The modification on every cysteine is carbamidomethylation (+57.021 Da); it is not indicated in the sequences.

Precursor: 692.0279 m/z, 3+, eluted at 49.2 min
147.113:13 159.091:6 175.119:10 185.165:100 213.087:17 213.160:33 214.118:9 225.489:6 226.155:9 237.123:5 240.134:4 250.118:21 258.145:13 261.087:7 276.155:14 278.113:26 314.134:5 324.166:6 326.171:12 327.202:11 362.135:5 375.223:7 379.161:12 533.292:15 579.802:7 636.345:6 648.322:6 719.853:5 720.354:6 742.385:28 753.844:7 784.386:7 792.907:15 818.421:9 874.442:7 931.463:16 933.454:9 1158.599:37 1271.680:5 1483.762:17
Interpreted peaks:
147.113 y1
185.165 a2
213.087 int PD
213.160 b2
214.118 int VN
226.155 int PK
250.118 int NY-28
258.145 y2-18
276.155 y2
278.113 int NY
314.134 int TPD
326.171 int PDL
327.202 b3
375.223 y3
379.161 int NYT
533.292 y5
579.802 y11^2
636.345 y12^2
648.322 y6
742.385 y14^2
792.907 y15^2
818.421 y8
874.442 y16^2
931.463 y17^2
933.454 y9
1158.599 y11
1271.680 y12
1483.762 y14
Peptide candidates:
1. IVNYTPDLPKDAVDSAVEK (99%)
Modified residues: none
Formula: C92H148N22O32
Precursor mass error: -0.5 ppm
Share of listed intensity explained: 87%
Backbone bonds with an ion: 13 of 18
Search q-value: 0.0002
Source protein: Stromelysin-1 (MMP3, P08254)
Measured neutral mass: 2073.062 Da
Order taken from the database: I1-V2, P6-D7, P9-K10, A12-V13, S15-A16

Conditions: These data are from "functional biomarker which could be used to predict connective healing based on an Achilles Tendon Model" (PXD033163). In terms of species, the sample is from Homo sapiens. Recorded for this sample: material: Achilles tendon biopsy; clinical group: acute Achilles tendon rupture; method: C18 nanoLC, Q Exactive HF, data-dependent HCD. Proteins were subjected to digestion with trypsin. Precursors were fragmented using HCD.